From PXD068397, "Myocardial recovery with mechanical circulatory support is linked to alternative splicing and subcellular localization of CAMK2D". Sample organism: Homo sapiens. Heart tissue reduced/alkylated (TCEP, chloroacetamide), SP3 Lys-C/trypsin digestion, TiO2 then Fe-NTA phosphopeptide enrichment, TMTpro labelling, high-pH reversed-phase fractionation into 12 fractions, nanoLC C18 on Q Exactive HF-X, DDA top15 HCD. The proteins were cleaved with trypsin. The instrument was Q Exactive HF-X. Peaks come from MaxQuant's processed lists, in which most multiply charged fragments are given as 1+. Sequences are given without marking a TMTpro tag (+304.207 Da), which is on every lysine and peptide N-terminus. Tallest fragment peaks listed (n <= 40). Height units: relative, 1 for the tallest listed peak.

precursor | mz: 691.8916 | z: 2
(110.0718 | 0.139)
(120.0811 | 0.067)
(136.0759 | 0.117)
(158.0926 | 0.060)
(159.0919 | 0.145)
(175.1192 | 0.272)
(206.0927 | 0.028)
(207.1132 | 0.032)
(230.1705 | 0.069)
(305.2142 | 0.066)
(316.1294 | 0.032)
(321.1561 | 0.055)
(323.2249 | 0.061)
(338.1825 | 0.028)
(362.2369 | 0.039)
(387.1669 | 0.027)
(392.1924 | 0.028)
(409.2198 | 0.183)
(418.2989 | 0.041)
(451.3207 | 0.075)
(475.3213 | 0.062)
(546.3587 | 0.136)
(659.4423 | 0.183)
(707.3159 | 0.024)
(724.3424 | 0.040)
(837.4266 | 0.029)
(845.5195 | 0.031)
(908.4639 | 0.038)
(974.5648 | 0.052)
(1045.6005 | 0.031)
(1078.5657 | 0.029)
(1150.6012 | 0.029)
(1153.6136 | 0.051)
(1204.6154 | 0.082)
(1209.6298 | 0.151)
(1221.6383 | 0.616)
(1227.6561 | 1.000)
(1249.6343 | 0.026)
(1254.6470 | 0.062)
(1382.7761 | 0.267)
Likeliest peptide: GLALWEAYR
Confidence: very strong, 99%
Other candidates: none
Calculated monoisotopic mass: 1381.7679 Da; Explained intensity: 42%; Backbone bonds with an ion: 8 of 8; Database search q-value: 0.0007; Protein's organism: Homo sapiens; Measured neutral mass: 1381.769 Da; Residues the ladder does not order: none
Annotated peaks:
* 175.1192 = y1
* 338.1825 = y2
* 409.2198 = y3
* 724.3424 = y5
* 837.4266 = y6
* 908.4639 = y7
* 362.2369 = b1
* 475.3213 = b2
* 546.3587 = b3
* 659.4423 = b4
* 845.5195 = b5
* 974.5648 = b6
* 1045.6005 = b7
* 158.0926 = y1-NH3
* 321.1561 = y2-NH3
* 392.1924 = y3-NH3
* 707.3159 = y5-NH3
* 1382.7761 = parent
* 387.1669 = int. WEA
* 136.0759 = imm. Y
* 159.0919 = imm. W
* 305.2142 = cleaved tag